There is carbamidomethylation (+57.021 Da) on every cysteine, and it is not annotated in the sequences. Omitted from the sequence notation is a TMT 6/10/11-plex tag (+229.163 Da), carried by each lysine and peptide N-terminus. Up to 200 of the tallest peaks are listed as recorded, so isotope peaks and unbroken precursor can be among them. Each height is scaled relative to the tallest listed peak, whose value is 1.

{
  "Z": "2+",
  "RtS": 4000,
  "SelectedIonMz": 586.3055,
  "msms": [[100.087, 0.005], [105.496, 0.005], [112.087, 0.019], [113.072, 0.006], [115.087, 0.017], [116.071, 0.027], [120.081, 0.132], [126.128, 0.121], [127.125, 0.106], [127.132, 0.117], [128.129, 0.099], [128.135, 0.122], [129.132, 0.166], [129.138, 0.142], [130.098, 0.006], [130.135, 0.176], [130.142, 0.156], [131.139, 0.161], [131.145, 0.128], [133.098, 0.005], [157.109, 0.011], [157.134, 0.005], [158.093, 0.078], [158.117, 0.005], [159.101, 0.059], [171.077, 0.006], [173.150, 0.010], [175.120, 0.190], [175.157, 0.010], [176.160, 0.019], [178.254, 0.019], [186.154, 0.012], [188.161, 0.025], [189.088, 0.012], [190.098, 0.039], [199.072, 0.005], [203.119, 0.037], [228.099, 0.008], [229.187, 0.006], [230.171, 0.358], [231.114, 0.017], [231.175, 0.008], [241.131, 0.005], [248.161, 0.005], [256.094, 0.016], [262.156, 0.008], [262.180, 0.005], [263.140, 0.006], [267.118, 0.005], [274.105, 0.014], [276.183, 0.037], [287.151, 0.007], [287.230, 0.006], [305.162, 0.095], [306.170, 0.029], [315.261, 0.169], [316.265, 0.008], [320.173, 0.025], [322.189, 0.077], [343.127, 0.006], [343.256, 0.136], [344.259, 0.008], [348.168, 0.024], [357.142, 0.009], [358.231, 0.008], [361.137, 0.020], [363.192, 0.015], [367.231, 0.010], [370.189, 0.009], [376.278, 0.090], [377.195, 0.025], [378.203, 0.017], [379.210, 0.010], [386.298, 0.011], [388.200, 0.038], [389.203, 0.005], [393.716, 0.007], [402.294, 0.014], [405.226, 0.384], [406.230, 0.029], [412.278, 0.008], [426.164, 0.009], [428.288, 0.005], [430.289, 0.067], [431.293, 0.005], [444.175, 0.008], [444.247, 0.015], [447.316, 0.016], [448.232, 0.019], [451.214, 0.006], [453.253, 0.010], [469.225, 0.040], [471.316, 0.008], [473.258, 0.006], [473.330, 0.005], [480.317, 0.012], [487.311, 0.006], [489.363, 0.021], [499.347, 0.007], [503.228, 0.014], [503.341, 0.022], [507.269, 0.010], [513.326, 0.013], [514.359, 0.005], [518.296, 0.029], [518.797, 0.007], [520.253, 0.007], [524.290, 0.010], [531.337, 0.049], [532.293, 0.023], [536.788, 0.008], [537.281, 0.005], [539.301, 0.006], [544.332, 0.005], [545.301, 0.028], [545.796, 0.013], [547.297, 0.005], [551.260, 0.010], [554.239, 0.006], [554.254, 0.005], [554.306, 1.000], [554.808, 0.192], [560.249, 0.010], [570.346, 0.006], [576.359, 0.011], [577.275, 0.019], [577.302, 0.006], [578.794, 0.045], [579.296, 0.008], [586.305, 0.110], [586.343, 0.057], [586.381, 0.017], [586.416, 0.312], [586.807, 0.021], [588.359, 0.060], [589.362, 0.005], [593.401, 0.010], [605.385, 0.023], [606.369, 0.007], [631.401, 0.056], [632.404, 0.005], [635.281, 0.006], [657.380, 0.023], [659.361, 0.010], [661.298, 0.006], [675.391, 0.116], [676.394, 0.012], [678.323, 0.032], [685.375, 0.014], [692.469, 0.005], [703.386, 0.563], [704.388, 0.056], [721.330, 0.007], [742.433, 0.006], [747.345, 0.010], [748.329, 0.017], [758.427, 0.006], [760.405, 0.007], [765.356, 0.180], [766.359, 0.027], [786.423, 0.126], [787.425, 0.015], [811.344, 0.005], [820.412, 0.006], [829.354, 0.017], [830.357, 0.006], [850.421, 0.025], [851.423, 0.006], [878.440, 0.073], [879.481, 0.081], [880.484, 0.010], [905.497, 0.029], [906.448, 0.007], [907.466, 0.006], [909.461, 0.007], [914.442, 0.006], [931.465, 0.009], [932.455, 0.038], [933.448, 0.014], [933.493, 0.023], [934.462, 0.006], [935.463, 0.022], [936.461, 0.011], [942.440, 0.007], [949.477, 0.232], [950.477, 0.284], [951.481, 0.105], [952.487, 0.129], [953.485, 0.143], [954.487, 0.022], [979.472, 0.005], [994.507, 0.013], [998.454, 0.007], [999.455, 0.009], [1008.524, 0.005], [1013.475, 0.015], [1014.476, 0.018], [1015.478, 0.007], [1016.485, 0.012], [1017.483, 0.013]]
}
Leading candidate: ISTGDM[Oxidation]FR (prob. 0.99)
PTMs: oxidation on M6 | Molecular formula: C47[13C]4H83N12[15N]O16S | Calculated monoisotopic mass: 1170.5906 Da | Explained intensity: 66% | Bonds covered: 7 of 7 | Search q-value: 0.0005 | Taxon: Desulfitobacterium hafniense
Annotation: 112.087 (R-NH3 immonium) | 120.081 (F immonium) | 126.128 (reporter ion) | 127.125 (reporter ion) | 127.132 (reporter ion) | 128.129 (reporter ion) | 128.135 (reporter ion) | 129.132 (reporter ion) | 129.138 (reporter ion) | 130.135 (reporter ion) | 130.142 (reporter ion) | 131.139 (reporter ion) | 131.145 (reporter ion) | 157.109 (y1-H2O) | 158.093 (y1-NH3) | 175.120 (y1) | 230.171 (whole tag) | 231.175 (whole tag isotope) | 256.094 (int TGD-H2O) | 274.105 (int TGD) | 305.162 (y2-NH3) | 315.261 (a1) | 316.265 (a1 isotope) | 322.189 (y2) | 343.256 (b1) | 344.259 (b1 isotope) | 361.137 (int STGD) | 402.294 (a2) | 405.226 (y3-CH4SO) | 406.230 (y3-CH4SO isotope) | 412.278 (b2-H2O) | 430.289 (b2) | 431.293 (b2 isotope) | 451.214 (y3-H2O) | 469.225 (y3) | 503.341 (a3) | 513.326 (b3-H2O) | 520.253 (y4-CH4SO) | 531.337 (b3) | 554.306 (prec-CH4SO++) | 554.808 (prec-CH4SO++ isotope) | 570.346 (b4-H2O) | 577.275 (y5-CH4SO) | 577.302 (prec-H2O++) | 586.305 (prec++) | 588.359 (b4) | 589.362 (b4 isotope) | 675.391 (a5) | 676.394 (a5 isotope) | 678.323 (y6-CH4SO) | 685.375 (b5-H2O) | 703.386 (b5) | 704.388 (b5 isotope) | 765.356 (y7-CH4SO) | 766.359 (y7-CH4SO isotope) | 786.423 (b6-CH4SO) | 787.425 (b6-CH4SO isotope) | 811.344 (y7-H2O) | 829.354 (y7) | 830.357 (y7 isotope) | 850.421 (b6) | 851.423 (b6 isotope) | 933.493 (b7-CH4SO) | 979.472 (b7-H2O)

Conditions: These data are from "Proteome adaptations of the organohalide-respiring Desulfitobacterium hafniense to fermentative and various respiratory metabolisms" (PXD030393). The material is from Desulfitobacterium hafniense DCB-2. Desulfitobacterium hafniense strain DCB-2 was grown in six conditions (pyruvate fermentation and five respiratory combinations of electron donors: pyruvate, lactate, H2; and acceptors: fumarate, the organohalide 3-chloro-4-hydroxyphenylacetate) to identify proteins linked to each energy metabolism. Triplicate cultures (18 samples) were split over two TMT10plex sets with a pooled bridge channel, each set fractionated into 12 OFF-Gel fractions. Experimental condition: strain: DCB-2; material: cells; extract: OFF-Gel peptide fraction; fraction: 03. The digest was prepared with trypsin. Fragmentation was carried out by HCD, with Orbitrap Fusion Lumos as the instrument.